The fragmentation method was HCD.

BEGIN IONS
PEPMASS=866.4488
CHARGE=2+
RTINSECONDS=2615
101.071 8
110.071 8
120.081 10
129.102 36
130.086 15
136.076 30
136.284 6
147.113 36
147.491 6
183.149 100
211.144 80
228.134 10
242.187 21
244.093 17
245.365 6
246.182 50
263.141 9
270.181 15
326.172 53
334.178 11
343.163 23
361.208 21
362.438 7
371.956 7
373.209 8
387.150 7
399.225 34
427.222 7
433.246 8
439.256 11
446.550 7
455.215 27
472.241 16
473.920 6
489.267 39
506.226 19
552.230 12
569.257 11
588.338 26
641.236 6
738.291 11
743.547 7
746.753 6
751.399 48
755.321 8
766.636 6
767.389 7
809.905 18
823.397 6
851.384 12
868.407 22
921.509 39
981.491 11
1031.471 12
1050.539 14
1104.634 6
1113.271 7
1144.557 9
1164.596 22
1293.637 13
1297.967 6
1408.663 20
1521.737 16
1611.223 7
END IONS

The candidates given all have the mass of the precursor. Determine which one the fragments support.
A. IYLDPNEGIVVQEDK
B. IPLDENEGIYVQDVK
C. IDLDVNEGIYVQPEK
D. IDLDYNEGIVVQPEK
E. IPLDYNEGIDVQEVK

Selected: B, IPLDENEGIYVQDVK.

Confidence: 0.99
Fragment assignments:
101.071: Q immonium
129.102: y1-H2O
130.086: y1-NH3
136.076: Y immonium
147.113: y1
183.149: a2
211.144: b2
228.134: internal VQ
244.093: internal EN
246.182: y2
263.141: internal YV
326.172: internal PLD
334.178: internal GIY
343.163: internal VQD
361.208: y3
433.246: internal GIYV
439.256: b4
455.215: internal PLDE
472.241: y4-NH3
489.267: y4
506.226: internal YVQD
569.257: internal PLDEN
588.338: y5
751.399: y6
809.905: y14++
851.384: b8-NH3
868.407: b8
921.509: y8
981.491: b9
1050.539: y9
1144.557: b10
1164.596: y10
1293.637: y11
1408.663: y12
1521.737: y13